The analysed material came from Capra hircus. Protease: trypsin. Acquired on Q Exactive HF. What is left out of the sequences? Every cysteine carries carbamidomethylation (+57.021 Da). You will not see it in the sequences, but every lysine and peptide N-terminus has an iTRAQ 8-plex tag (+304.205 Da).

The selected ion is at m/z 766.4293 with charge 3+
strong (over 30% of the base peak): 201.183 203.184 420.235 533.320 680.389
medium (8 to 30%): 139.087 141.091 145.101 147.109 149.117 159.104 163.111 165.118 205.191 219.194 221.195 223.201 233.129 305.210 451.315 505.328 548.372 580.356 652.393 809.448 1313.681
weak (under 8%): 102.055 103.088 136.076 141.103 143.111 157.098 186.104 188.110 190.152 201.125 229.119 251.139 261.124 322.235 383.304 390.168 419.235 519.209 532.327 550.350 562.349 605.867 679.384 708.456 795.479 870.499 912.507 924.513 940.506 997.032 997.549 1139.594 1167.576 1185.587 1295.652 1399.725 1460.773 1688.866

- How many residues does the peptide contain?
  It contains 11 residues.

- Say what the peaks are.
  imm E = 102.055 | imm Y = 136.076 | whole tag = 305.210 | b1 = 420.235 | y1 = 451.315 | a2 = 505.328 | int(PYEE) = 519.209 | b2 = 533.320 | y4++ = 550.350 | y2-H2O = 562.349 | y2 = 580.356 | y5-H2O++ = 605.867 | a3 = 652.393 | y6++ = 679.384 | b3 = 680.389 | y8++ = 809.448 | a5 = 912.507 | b5 = 940.506

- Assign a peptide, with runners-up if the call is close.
  DLFPYEESKEK
ID confidence: 99%

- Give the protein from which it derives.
  Heparin binding growth factor (HDGF, A0A452EYQ8), residues 82 to 92; it is shared, with other genes numbering 1.

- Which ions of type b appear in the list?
  b1, b2, b3 and b5.

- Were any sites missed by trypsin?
  Missed after K9; count 1.

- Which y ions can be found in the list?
  y1, y2, y4, y6 and y8.